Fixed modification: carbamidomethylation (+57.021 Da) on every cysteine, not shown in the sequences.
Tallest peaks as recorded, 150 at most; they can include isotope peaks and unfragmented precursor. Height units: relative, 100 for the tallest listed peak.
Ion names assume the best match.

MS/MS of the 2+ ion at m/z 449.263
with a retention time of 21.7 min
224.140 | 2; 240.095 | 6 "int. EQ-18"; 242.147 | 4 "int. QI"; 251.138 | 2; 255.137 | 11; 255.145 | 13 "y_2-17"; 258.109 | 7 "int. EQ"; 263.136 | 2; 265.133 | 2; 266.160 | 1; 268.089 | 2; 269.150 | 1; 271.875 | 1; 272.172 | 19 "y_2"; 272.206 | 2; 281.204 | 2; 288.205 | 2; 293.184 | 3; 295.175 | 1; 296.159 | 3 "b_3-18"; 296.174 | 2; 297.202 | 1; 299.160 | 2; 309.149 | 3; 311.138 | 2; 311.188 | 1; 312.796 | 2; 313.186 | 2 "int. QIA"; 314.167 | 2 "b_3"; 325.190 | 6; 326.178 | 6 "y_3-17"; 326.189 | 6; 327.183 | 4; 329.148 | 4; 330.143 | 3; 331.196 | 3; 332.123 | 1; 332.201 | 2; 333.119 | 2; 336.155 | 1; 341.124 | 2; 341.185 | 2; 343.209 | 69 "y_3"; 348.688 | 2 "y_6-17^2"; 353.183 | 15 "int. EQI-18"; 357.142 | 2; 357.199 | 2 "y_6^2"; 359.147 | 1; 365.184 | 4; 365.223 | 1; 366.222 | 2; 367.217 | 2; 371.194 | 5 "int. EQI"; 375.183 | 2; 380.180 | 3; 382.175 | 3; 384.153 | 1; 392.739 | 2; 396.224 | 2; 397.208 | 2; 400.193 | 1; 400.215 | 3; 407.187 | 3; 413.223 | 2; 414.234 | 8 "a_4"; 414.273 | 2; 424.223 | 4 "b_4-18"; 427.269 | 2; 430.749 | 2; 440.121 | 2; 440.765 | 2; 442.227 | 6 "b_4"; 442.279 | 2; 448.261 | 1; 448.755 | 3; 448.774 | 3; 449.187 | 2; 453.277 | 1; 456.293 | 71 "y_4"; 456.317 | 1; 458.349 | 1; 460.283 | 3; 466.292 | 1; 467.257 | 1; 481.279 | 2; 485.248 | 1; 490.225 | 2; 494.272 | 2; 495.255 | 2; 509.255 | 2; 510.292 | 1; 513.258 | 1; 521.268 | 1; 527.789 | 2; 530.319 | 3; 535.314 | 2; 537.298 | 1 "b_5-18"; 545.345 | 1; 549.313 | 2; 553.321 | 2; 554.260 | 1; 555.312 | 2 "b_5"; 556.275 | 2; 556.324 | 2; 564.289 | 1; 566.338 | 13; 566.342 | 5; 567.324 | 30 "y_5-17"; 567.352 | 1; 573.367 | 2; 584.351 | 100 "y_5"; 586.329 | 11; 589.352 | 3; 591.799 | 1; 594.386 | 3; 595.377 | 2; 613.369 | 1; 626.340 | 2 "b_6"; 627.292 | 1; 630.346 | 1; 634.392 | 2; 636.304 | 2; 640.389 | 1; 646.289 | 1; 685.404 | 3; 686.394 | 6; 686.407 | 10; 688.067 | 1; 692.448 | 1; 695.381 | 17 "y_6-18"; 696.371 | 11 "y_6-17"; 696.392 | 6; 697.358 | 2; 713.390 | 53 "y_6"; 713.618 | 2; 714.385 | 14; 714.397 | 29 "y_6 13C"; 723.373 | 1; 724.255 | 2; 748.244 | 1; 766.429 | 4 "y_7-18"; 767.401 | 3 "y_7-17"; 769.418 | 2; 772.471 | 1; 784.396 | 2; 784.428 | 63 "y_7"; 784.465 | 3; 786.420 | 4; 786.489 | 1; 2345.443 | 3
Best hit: LAEQIAPR (0.99)
Modified residues: none | Molecular formula: C39H68N12O12 | Calculated mass: 896.5080 Da | Bond coverage: 6 of 7 | Source protein: Hypoxanthine-guanine phosphoribosyltransferase (CCNA_02297, A0A0H3CA25) | Residues: 40-47 | Species: Caulobacter vibrioides

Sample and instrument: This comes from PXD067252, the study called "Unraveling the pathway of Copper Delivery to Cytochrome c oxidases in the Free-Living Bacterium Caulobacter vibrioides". organism=Caulobacter vibrioides NA1000. The sample: strain: NA1000; material: whole cells. The digesting enzyme was trypsin. Instrument: timsTOF Pro.